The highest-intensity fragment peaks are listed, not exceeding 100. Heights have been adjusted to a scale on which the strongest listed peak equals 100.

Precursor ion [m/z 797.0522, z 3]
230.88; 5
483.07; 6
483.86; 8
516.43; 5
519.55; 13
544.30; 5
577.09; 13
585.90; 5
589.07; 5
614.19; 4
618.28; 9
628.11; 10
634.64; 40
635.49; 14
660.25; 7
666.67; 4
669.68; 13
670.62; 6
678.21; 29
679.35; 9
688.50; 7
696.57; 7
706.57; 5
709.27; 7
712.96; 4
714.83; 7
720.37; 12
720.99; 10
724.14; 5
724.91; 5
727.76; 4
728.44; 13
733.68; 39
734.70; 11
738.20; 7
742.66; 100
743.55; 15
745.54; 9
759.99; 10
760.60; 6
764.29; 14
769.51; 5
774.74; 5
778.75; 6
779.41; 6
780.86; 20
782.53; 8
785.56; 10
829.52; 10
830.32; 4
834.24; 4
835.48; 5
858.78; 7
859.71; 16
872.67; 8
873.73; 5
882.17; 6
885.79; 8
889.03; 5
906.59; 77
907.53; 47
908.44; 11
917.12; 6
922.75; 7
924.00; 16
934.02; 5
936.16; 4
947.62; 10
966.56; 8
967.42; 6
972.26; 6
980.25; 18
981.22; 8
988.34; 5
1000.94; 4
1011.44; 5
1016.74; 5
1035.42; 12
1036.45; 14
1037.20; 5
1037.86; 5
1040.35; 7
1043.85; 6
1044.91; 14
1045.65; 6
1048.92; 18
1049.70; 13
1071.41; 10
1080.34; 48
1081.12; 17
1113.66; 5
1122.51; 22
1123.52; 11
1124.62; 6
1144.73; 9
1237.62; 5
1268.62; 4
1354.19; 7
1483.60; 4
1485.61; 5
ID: TEAEIERHADDSEPLSMLAFK [confident]
Molecular formula: C102H161N27O37S
Calculated mass: 2388.1267 Da
Precursor error: +3.4 ppm
Explained intensity: 52%
Cleavages seen: 14 of 20
From protein: Elongation factor G (fusA, A0A4V6N1B1)
Neutral mass: 2388.135 Da
Residues the ladder does not order: P14-A19, F20-K21
Annotated peaks: 519.55 is b9 2+, 544.30 is b5, 577.09 is b10 2+, 634.64 is b11 2+, 678.21 is b12 2+ or y6-H2O, 720.37 is y19 3+, 733.68 is b13-H2O 2+ or b13-NH3 2+, 742.66 is b13 2+, 780.86 is y14 2+, 829.52 is b7, 858.78 is y15 2+, 906.59 is y8, 907.53 is y8 isotope, 947.62 is b17-H2O 2+, 966.56 is b8, 967.42 is b8 isotope, 980.25 is y17 2+, 1035.42 is y9, 1044.91 is y18 2+, 1048.92 is b19 2+, 1080.34 is y19 2+, 1122.51 is y10, 1123.52 is y10 isotope, 1144.73 is y20 2+, 1237.62 is y11, 1483.60 is b13

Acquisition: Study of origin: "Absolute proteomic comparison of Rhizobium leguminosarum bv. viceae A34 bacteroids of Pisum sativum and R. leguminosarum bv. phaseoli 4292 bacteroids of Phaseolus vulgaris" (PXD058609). Sample details: material: root nodule bacteroids. The protease here was trypsin. These are CID spectra acquired on LTQ Orbitrap. Low-resolution MS/MS; allow 0.5 m/z on fragment masses.